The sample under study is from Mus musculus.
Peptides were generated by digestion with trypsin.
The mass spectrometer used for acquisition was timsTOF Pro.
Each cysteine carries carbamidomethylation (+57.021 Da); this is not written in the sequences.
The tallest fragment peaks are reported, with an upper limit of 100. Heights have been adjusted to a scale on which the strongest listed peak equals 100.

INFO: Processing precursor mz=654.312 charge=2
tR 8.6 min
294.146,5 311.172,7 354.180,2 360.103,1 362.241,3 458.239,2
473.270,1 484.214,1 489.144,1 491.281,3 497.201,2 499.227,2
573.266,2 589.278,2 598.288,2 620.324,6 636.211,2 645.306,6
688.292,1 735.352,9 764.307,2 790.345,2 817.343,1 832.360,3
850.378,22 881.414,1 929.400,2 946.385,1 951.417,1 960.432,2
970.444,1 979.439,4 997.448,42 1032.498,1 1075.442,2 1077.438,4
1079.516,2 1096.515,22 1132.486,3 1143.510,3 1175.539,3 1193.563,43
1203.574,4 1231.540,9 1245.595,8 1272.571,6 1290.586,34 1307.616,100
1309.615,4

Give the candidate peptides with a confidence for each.
NPVFDDEEKSK
Certainty: secure, 99%
Alternatives: n/a

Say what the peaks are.
294.146 (b3-NH3), 311.172 (b3), 360.103 (internal DDE), 362.241 (y3), 458.239 (b4), 473.270 (y4-H2O), 489.144 (internal DDEE), 491.281 (y4), 499.227 (y8^2), 573.266 (b5), 620.324 (y5), 645.306 (precursor-H2O^2), 688.292 (b6), 735.352 (y6), 817.343 (b7), 832.360 (y7-H2O), 850.378 (y7), 946.385 (b8), 979.439 (y8-H2O), 997.448 (y8), 1096.515 (y9), 1193.563 (y10), 1307.616 (precursor)

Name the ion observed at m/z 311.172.
The signal at m/z 311.172 is annotated b3: the first 3 residues (NPV), charge 1+.

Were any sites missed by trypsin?
Number missed: 1, directly after K9.

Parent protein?
ADP-ribosylation factor-binding protein GGA3 (Gga3, Q8BMI3), residues 166 to 176.

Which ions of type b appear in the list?
b3, b4, b5, b6, b7 and b8.